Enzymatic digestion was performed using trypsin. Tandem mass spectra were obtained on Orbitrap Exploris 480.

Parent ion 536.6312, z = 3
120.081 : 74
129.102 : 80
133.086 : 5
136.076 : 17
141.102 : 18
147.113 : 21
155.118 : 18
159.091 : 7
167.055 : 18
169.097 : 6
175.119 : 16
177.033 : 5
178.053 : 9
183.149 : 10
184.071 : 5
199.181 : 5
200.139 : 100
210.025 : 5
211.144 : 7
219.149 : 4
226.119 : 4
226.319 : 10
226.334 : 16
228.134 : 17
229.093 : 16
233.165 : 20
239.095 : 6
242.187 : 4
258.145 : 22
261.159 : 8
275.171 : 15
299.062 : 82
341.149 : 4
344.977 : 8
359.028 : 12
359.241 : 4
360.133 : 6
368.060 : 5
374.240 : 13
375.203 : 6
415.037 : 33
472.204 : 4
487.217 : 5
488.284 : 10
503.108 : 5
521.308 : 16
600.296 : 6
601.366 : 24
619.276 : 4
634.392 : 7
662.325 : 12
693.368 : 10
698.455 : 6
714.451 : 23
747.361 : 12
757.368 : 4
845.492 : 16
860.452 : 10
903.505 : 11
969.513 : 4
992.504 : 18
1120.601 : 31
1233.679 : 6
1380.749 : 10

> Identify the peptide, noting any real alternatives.
NIFLKDQDIFVQK (prob. 99%)

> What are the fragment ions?
120.081 imm F, 129.102 y1-H2O, 147.113 y1, 200.139 a2, 228.134 b2, 258.145 y2-NH3, 261.159 y4^2, 275.171 y2, 374.240 y3, 375.203 b3, 472.204 int DQDI, 487.217 int KDQD, 488.284 b4, 521.308 y4, 634.392 y5, 860.452 y7-NH3, 992.504 y8, 1120.601 y9, 1233.679 y10, 1380.749 y11

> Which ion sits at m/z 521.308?
mz=521.308; ion=y4; description=the last 4 residues (FVQK), charge 1+